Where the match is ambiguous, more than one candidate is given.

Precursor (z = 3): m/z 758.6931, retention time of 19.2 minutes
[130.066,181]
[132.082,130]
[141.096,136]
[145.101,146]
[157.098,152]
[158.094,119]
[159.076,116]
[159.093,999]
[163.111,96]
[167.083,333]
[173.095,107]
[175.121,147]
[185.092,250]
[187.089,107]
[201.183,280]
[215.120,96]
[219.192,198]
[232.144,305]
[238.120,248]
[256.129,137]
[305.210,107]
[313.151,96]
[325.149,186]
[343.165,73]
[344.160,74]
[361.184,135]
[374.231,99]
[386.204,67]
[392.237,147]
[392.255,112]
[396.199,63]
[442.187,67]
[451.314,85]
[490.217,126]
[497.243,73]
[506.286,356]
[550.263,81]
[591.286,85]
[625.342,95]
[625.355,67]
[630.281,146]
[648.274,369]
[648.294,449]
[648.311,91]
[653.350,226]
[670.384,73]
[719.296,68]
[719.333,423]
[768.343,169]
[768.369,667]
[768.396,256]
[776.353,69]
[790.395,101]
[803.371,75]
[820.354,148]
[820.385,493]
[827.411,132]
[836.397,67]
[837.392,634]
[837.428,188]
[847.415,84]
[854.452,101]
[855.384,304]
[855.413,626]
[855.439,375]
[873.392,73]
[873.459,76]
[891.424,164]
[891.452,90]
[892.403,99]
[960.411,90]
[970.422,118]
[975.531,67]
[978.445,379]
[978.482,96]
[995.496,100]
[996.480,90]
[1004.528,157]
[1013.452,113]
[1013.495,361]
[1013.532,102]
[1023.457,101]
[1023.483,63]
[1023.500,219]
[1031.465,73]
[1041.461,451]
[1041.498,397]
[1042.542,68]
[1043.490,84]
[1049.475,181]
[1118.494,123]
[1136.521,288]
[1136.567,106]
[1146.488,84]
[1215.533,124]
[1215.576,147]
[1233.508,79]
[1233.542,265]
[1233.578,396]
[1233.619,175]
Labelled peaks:
| m/z | ion |
|---|---|
| 175.121 | y1 |
| 232.144 | y2 |
| 361.184 | y3 |
| 490.217 | y4 |
| 648.294 | y6 |
| 719.333 | y7 |
| 820.385 | y8 |
| 891.424 | y9 |
| 978.445 | y10 |
| 1049.475 | y11 |
| 1136.521 | y12 |
| 1233.578 | y13 |
| 392.237 | b1 |
| 506.286 | b2 |
| 653.350 | b3 |
| 768.396 | b4 |
| 855.413 | b5 |
| 1041.498 | b6 |
| 158.094 | y1-NH3 |
| 344.160 | y3-NH3 |
| 630.281 | y6-H2O |
| 873.392 | y9-H2O |
| 1031.465 | y11-H2O |
| 1118.494 | y12-H2O |
| 1215.576 | y13-H2O |
| 837.392 | b5-H2O |
| 1023.483 | b6-H2O |
| 625.355 | a3 |
| 1013.495 | a6 |
| 157.098 | internal PS-CO |
| 159.076 | internal SA |
| 167.083 | internal PS-H2O |
| 185.092 | internal PS |
| 238.120 | internal PSA-H2O |
| 256.129 | internal PSA |
| 343.165 | internal PSAS |
| 159.093 | imm(W) |
Sequence: [+304.2054]-SNFDSWPSASATAGTEEGR
Est. probability: 99%
Alternatives: none found
Mods: an iTRAQ 8-plex tag on the N-terminus
Elemental formula: C89[13C]7H144N27[15N]O36
Calculated monoisotopic mass: 2273.0503 Da
Precursor mass error: +3.1 ppm
Matched intensity: 53%
Backbone bonds with an ion: 17 of 18
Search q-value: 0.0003
Measured neutral mass: 2273.057 Da
Residues the ladder does not order: G14-T15

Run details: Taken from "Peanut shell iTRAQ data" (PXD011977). organism=Arachis hypogaea. The sample: run type: fraction series; material: shell; extract: high-pH reversed-phase peptide fraction; itraq channels: mixed treatment conditions. Proteins were cut into peptides with trypsin. The data come from TripleTOF 5600.